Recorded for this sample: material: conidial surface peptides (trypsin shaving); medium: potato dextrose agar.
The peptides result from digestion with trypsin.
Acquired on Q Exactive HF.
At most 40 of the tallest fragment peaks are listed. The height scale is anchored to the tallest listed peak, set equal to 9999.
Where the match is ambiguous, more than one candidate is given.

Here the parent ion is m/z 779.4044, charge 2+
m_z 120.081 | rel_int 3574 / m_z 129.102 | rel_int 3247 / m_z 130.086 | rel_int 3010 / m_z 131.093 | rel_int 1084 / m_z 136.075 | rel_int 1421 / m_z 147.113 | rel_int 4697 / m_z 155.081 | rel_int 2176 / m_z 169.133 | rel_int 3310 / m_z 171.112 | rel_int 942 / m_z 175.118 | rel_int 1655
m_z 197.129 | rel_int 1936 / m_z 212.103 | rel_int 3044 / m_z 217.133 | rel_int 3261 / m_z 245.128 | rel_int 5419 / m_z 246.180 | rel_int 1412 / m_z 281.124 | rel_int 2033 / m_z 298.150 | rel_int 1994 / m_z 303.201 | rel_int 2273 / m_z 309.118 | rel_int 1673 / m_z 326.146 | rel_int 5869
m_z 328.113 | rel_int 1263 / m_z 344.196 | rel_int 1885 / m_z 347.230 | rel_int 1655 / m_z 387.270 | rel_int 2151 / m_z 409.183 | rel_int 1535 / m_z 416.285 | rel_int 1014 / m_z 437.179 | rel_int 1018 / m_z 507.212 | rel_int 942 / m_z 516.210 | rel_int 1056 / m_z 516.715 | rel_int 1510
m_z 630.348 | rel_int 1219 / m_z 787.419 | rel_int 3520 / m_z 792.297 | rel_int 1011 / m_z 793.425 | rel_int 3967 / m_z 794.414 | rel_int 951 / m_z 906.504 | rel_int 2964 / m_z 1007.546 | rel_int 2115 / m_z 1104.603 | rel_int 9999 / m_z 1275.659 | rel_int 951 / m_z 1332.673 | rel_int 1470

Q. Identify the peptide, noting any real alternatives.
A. GAPGGNPTLYQDLVR
Confidence: 0.99
Other candidates: n/a

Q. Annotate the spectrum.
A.
mz,ion
136.075,imm(Y)
175.118,y1
212.103,internal PGG
326.146,internal PGGN
387.270,y3
437.179,b6-17
630.348,y5
793.425,y6
906.504,y7
1007.546,y8
1104.603,y9
1275.659,y11
1332.673,y12

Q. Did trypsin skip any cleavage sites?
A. No site was missed.

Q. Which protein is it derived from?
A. Probable beta-glucosidase A (bglA, Q4WJJ3, Aspergillus fumigatus), residues 763 to 777 (shared; other genes: 1).